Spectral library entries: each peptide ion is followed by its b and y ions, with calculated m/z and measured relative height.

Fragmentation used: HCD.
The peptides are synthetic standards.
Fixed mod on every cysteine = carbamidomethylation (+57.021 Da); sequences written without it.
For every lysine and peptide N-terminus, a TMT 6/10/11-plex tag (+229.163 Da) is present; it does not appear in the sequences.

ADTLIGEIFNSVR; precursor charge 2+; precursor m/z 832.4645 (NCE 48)
175.119	76	y1
274.187	9	y2
301.207	26	b1
361.219	10	y3
416.234	100	b2
475.262	7	y4
517.282	72	b3
622.331	5	y5
630.366	78	b4
735.415	11	y6
743.450	25	b5
800.472	34	b6
864.457	1	y7
921.479	7	y8
929.514	36	b7
1034.563	4	y9
1042.598	3	b8
1147.647	2	y10
1248.695	6	y11

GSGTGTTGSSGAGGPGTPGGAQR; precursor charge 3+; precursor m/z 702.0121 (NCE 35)
175.119	19	y1
293.159	15	y6++
431.236	6	y4
488.258	12	y5
532.293	8	b4
585.310	100	y6
589.314	16	b5
690.362	20	b6
743.379	9	y8
791.410	15	b7
840.432	43	y9
848.431	10	b8
897.454	18	y10
935.463	18	b9
954.475	41	y11
1022.495	9	b10
1025.512	11	y12
1082.534	18	y13
1150.554	11	b12
1207.575	14	b13
1264.597	16	b14

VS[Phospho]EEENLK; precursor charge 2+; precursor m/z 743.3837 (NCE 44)
329.239	78	b1
376.276	100	y1
489.360	32	y2
496.237	2	b2
603.403	22	y3
732.445	12	y4
754.322	1	b4
861.488	8	y5
990.531	3	y6

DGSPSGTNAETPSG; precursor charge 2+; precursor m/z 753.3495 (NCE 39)
163.071	10	y2
260.124	100	y3
345.197	15	b1
361.172	12	y4
402.219	8	b2
489.251	48	b3
673.335	19	b5
730.357	17	b6
831.405	16	b7
945.448	28	b8
1016.485	16	b9
1145.527	26	b10
1246.575	6	b11

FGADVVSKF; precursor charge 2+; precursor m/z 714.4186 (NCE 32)
166.086	1	y1
377.239	26	b1
434.260	11	b2
505.297	14	b3
523.344	17	y2
610.376	46	y3
620.324	100	b4
631.879	41	b8++
709.445	34	y4
719.393	38	b5
808.513	73	y5
818.461	38	b6
905.493	14	b7
923.540	23	y6
994.577	8	y7
1051.599	49	y8

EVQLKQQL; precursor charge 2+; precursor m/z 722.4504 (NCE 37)
132.102	3	y1
260.160	2	y2
359.213	100	b1
458.281	50	b2
528.845	60	b5++
586.340	73	b3
592.874	75	b6++
656.903	66	b7++
699.424	47	b4
745.477	45	y4
858.561	29	y5
986.620	30	y6
1056.682	6	b5
1085.688	27	y7
1184.740	2	b6

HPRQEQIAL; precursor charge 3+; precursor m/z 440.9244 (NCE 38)
132.102	20	y1
184.118	3	b1++
203.139	8	y2
310.695	4	b3++
367.229	11	b1
374.724	3	b4++
439.246	53	b5++
503.275	100	b6++
559.817	11	b7++
595.336	3	b8++
877.484	2	b5
1005.543	4	b6

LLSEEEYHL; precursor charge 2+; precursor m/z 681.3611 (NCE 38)
269.161	100	y2
343.254	31	b1
432.224	9	y3
456.338	25	b2
543.370	13	b3
561.267	2	y4
615.814	4	b8++
672.413	25	b4
801.456	40	b5
906.384	1	y7
930.498	78	b6
1093.562	25	b7

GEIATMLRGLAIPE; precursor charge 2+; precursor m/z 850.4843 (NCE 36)
148.060	1	y1
245.113	100	y2
287.192	9	b1
358.197	4	y3
416.234	39	b2
529.318	15	b3
551.318	15	b8++
579.829	3	b9++
600.355	13	b4
636.371	13	b10++
671.889	76	b11++
701.403	15	b5
728.431	58	b12++
755.441	6	y7
776.958	6	b13++
832.444	19	b6
868.525	4	y8
945.528	7	b7
999.566	4	y9
1100.613	7	y10
1171.650	10	y11
1284.734	10	y12
1342.771	6	b11
1455.855	6	b12

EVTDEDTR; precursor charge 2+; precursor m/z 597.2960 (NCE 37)
175.119	10	y1
276.167	100	y2
359.213	11	b1
391.194	2	y3
458.281	7	b2
520.236	7	y4
559.329	3	b3
674.356	19	b4
736.311	2	y6
803.398	6	b5
835.379	4	y7
918.425	45	b6
1019.473	2	b7

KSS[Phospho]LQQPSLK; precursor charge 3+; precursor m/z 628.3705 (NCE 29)
294.218	4	b1++
337.226	15	y4++
337.734	9	b2++
376.276	22	y1
401.255	2	y5++
421.233	10	b3++
489.360	6	y2
541.804	46	b5++
576.392	11	y3
587.428	2	b1
605.833	95	b6++
654.360	2	b7++
673.445	100	y4
674.460	28	b2
801.503	12	y5
929.562	4	y6
1042.646	7	y7

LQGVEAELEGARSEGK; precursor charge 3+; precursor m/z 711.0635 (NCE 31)
343.254	52	b1
376.276	25	y1
433.297	36	y2
467.269	100	y7++
471.313	23	b2
528.334	9	b3
562.340	13	y3
588.333	71	y9++
627.403	7	b4
649.372	33	y4
688.373	39	y11++
741.909	19	b12++
752.894	22	y12++
756.445	30	b5
802.428	12	y13++
827.482	19	b6
830.939	51	y14++
849.947	29	b14++
894.968	83	y15++
956.525	62	b7
1069.609	12	b8
1198.652	35	b9

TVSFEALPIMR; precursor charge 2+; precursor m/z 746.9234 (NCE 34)
175.119	73	y1
306.159	10	y2
331.218	72	b1
419.243	2	y3
430.286	51	b2
516.296	41	y4
517.318	34	b3
629.380	10	y5
664.387	17	b4
700.417	56	y6
793.429	56	b5
829.460	19	y7
864.466	84	b6
976.528	21	y8
977.551	100	b7
1063.560	61	y9
1074.603	4	b8
1162.629	40	y10
1187.687	13	b9
1318.728	11	b10

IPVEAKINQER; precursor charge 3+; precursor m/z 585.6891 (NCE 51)
175.119	84	y1
304.162	10	y2
343.254	100	b1
432.220	12	y3
440.307	7	b2
539.375	14	b3
544.325	4	y7++
546.263	18	y4
548.860	7	b6++
608.846	2	y8++
659.347	14	y5
668.418	14	b4
706.907	6	y10++
739.455	5	b5
1016.605	2	y6
1087.642	4	y7
1216.685	4	y8
1315.753	2	y9
1412.806	2	y10